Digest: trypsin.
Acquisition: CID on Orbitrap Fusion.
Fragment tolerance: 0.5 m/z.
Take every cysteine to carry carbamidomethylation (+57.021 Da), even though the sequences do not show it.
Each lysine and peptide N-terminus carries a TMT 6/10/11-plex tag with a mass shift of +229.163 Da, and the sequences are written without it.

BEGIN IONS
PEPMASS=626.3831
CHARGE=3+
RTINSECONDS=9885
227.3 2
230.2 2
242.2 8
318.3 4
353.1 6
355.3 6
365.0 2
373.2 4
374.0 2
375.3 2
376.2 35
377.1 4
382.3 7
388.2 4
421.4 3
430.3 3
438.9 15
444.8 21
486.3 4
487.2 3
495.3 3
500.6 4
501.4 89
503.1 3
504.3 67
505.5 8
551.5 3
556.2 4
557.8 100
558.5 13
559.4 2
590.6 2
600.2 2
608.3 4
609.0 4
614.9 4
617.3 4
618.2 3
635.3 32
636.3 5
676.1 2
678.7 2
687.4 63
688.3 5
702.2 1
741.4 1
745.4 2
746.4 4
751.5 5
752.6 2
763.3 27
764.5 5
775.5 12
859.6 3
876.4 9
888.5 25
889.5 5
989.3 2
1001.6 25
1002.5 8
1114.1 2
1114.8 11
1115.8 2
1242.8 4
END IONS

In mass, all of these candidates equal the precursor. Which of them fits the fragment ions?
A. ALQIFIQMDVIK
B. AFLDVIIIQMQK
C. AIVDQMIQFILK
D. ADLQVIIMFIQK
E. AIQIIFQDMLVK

Which one? B, AFLDVIIIQMQK. The b and y ion matches total 1 for A, 17 for B, 3 for C, 6 for D and 1 for E.

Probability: 99%
Ion assignments: 376.2 = y1 +K | 504.3 = y2 +Q | 635.3 = y3 +M | 318.3 = y3²⁺ | 763.3 = y4 +Q | 382.3 = y4²⁺ | 876.4 = y5 +I | 438.9 = y5²⁺ | 495.3 = y6²⁺ +I | 775.5 = b5 | 888.5 = b6 +I | 444.8 = b6²⁺ | 1001.6 = b7 +I | 501.4 = b7²⁺ | 1114.8 = b8 +I | 557.8 = b8²⁺ | 1242.8 = b9 +Q | 687.4 = b10²⁺ +M | 751.5 = b11²⁺ +Q | 617.3 = y3-H2O | 745.4 = y4-H2O | 746.4 = y4-NH3 | 430.3 = b2-H2O | 377.1 = y1 iso1 | 505.5 = y2 iso1 | 636.3 = y3 iso1 | 764.5 = y4 iso1 | 889.5 = b6 iso1 | 1002.5 = b7 iso1 | 1115.8 = b8 iso1